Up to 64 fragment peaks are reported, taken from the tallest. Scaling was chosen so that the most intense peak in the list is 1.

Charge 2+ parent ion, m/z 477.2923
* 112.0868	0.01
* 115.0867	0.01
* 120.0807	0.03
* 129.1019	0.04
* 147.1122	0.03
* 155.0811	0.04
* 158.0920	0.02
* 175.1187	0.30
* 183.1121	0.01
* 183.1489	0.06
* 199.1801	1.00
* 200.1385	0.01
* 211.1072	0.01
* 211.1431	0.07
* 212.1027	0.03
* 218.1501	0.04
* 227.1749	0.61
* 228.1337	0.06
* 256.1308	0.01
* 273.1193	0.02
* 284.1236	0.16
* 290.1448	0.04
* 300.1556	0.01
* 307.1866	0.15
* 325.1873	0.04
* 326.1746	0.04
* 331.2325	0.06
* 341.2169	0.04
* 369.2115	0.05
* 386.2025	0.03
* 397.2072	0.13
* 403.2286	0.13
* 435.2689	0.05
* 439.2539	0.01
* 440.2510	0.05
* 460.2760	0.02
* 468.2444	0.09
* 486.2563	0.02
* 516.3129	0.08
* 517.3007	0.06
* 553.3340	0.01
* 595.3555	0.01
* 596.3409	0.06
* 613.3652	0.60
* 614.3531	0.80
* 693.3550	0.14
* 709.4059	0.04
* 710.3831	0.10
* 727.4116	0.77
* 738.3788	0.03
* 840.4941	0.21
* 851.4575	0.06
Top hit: ILNPLLDR (prob. 99%)
Modifications: none
Elemental formula: C43H76N12O12
Precursor mass error: -0.5 ppm
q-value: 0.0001
Source protein: Plakophilin-3 (PKP3, Q9Y446)
Protein positions: 656-663
Ion assignments: 175.12 y1 | 290.14 y2 | 403.23 y3 | 516.31 y4 | 613.37 y5 | 307.19 y5(2+) | 727.41 y6 | 840.49 y7 | 227.17 b2 | 341.22 b3 | 158.09 y1-17 | 273.12 y2-17 | 386.20 y3-17 | 595.36 y5-18 | 596.34 y5-17 | 710.38 y6-17 | 199.18 a2 | 183.15 PL-28 internal | 200.14 LN-28 internal | 211.14 PL internal | 212.10 NP internal | 228.13 LN internal | 325.19 LNP internal | 439.25 PLLD internal | 112.09 imm. R-17

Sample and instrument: Sample origin: Homo sapiens. The proteins had been digested by trypsin. Mass spectrometer used: Q Exactive. The peak lists were processed by MaxQuant, which moves fragments of known charge to their 1+ m/z.